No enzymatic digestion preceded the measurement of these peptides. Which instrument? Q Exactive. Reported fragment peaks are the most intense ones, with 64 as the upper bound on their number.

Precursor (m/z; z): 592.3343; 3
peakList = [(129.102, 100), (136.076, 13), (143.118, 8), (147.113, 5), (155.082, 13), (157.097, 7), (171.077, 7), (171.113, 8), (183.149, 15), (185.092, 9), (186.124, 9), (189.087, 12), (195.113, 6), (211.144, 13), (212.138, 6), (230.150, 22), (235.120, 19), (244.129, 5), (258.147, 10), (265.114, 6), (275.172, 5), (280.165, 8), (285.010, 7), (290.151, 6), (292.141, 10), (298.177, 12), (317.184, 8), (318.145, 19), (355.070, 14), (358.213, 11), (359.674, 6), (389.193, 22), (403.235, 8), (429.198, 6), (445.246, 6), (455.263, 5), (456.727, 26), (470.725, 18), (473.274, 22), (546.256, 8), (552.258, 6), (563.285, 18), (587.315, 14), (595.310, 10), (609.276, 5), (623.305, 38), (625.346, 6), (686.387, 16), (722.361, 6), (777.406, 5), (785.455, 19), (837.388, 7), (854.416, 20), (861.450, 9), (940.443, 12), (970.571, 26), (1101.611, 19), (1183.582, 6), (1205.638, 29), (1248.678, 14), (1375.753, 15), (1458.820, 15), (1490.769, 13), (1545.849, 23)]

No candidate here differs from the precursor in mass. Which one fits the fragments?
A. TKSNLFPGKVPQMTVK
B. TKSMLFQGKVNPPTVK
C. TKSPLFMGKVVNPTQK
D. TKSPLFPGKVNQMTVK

TKSPLFMGKVVNPTQK, labeled C.

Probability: 99%
Peak labels: y1-H2O 129.102, y1 147.113, b2-H2O 212.138, b2 230.150, y2-NH3 258.147, y2 275.172, int(SPL-H2O) 280.165, int(SPL) 298.177, b3 317.184, y3-H2O 358.213, int(SPLF) 445.246, y4-H2O 455.263, y4 473.274, y5 587.315, y6 686.387, y7 785.455, y9 970.571, y10 1101.611, y11 1248.678, y13 1458.820, y14 1545.849